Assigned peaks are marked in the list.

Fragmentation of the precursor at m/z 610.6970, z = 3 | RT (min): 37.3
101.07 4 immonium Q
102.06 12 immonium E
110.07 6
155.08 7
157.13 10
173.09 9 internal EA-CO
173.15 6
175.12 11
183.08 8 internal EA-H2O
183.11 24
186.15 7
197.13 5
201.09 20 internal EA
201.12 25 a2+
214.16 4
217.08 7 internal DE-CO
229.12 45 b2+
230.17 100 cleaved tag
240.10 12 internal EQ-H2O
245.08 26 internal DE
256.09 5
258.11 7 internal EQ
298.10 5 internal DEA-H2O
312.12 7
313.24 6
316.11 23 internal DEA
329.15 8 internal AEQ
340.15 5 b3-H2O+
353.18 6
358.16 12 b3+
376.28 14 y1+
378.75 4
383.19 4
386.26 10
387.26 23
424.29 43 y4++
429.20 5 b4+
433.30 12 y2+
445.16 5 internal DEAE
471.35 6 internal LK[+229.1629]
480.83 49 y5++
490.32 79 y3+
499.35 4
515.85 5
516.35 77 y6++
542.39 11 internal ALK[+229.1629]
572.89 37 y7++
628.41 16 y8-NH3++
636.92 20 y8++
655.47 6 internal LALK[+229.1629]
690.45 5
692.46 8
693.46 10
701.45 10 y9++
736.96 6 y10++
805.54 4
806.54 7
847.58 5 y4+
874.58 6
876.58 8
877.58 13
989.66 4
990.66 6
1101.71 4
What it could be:
#1 LDEAEQLALK[+229.1629]GGK[+229.1629]	tentative, 50%
#2 LDEAEQIALK[+229.1629]GGK[+229.1629]	tentative, 50%
Observed mass: 1829.069 Da

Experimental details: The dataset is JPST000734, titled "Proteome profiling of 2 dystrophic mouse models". Organism(s): Mus musculus. The sample: strain: C57BL/6 background; material: tibialis anterior muscle; health: mixed: healthy and Duchenne muscular dystrophy models; time: 16 weeks of age; multiplexed genotypes: wild type, mdx, mdx52 (3 mice each); fraction: IEF fraction 60. The peptides come from proteins digested with trypsin. Measured on Q Exactive (HCD).